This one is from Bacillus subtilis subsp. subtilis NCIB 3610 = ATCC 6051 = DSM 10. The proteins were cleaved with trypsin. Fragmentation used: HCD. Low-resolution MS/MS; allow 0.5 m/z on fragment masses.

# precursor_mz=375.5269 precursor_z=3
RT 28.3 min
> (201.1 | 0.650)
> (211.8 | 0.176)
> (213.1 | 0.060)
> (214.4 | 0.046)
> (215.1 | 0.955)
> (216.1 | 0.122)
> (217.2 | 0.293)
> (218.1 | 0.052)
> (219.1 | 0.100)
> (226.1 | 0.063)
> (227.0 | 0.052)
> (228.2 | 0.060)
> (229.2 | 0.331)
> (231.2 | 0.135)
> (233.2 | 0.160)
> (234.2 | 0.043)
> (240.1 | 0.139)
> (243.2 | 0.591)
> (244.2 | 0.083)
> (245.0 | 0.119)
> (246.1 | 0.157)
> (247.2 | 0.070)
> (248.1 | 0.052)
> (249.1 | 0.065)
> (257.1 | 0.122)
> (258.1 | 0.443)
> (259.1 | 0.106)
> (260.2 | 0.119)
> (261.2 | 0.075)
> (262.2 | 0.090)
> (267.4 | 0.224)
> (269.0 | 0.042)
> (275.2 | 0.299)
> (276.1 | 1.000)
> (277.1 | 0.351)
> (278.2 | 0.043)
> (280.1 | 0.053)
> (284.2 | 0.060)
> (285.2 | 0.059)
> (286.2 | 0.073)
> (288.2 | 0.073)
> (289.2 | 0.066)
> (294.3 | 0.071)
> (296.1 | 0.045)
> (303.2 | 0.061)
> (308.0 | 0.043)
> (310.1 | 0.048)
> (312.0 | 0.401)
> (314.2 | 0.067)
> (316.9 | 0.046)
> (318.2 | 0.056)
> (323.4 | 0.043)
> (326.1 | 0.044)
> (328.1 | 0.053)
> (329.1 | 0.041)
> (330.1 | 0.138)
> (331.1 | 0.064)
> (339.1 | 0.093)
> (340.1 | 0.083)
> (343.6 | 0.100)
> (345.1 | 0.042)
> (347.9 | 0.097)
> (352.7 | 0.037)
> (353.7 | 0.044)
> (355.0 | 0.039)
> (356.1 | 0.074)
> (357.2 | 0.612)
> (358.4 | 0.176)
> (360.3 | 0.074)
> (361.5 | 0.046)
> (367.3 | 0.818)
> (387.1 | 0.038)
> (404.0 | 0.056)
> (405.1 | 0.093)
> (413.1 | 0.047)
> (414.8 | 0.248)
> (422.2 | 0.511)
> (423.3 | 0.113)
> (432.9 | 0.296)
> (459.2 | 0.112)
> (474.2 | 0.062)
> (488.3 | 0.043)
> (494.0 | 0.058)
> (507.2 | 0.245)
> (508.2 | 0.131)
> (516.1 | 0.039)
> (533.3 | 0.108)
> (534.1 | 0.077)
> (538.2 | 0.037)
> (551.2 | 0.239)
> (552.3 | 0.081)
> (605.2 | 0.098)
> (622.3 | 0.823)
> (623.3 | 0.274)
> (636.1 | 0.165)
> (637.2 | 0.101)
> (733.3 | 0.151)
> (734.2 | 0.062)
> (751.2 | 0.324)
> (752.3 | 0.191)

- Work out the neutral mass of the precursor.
  The calculation (m/z − 1.00728) × 3 returns 1123.559 Da.

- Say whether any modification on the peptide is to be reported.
  Negative.

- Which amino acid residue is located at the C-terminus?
  It is lysine (K).

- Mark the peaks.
  275.2 is y2; 422.2 is y3; 211.8 is y3++; 551.2 is y4; 276.1 is y4++; 622.3 is y5; 312.0 is y5++; 751.2 is y6; 432.9 is y7++; 257.1 is y2-H2O; 258.1 is y2-NH3; 356.1 is b3-H2O; 243.2 is b4-H2O++; 423.3 is y3 isotope; 552.3 is y4 isotope; 623.3 is y5 isotope; 752.3 is y6 isotope

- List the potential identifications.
  EMLEAEFKK (0.98)